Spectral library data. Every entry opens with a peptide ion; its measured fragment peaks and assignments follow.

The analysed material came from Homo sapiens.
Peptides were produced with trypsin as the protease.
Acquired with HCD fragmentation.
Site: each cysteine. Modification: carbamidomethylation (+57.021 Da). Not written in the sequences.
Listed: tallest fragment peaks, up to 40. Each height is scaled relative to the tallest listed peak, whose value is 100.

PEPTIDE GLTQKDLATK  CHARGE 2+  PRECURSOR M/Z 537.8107
  129.10: 75 [y1-H2O]
  130.09: 28 [y1-NH3]
  143.12: 100 [a2]
  147.11: 42 [y1]
  149.05: 25
  171.11: 19 [b2]
  175.12: 7
  223.06: 10
  230.11: 17 [internal TQ]
  248.16: 40 [y2]
  272.16: 7 [b3]
  281.05: 39
  283.05: 8
  299.06: 53
  301.06: 20
  322.91: 11
  382.21: 7 [b4-H2O]
  393.72: 23 [y7-NH3²⁺]
  416.04: 8
  417.03: 18
  419.85: 18
  432.28: 25 [y4]
  435.85: 8
  443.75: 10 [y8-H2O²⁺]
  452.76: 74 [y8²⁺]
  453.86: 18
  478.87: 89
  493.78: 19
  496.88: 7
  520.30: 17
  523.23: 9
  523.73: 17
  528.80: 55 [precursor-H2O²⁺]
  547.31: 26 [y5]
  643.34: 9 [b6]
  675.40: 40 [y6]
  773.81: 7
  803.46: 23 [y7]
  827.46: 18 [b8]
  904.50: 64 [y8]
Estimated confidence: firm